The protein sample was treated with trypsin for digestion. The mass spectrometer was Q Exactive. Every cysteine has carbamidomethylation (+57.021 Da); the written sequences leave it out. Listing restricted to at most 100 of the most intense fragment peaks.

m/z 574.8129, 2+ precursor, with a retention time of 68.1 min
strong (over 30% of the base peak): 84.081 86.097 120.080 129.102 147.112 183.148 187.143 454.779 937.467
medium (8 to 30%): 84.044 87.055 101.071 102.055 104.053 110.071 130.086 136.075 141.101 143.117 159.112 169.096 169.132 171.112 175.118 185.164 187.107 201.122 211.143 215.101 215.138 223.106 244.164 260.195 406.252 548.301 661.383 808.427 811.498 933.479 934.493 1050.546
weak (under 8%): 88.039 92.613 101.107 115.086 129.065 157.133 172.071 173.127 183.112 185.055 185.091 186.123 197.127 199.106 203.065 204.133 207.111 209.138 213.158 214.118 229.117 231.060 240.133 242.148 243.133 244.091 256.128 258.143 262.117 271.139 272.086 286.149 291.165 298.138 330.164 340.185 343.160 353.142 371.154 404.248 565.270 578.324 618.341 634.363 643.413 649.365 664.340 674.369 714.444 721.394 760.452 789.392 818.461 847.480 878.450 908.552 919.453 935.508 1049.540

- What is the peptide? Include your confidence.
  VDSSVLGSLGSK - 0.98

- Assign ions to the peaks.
  - immonium K-NH3, 84.08
- immonium L/I, 86.10
- immonium D, 88.04
- immonium K, 101.11
- y1-H2O, 129.10
- y1-NH3, 130.09
- y1, 147.11
- a2, 187.11
- b2, 215.10
- internal LGS-H2O, 240.13
- internal LGS, 258.14
- y3, 291.17
- b4-H2O, 371.15
- y4, 404.25
- y6, 548.30
- y7, 661.38
- y8, 760.45
- y9, 847.48
- y11, 1049.54

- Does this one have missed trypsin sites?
  It has none.

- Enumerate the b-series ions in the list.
  b2.

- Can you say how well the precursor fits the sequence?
  From the calculated m/z, 574.8115, an error of +2.4 ppm follows.

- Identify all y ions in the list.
  y1, y3, y4, y6, y7, y8, y9 and y11.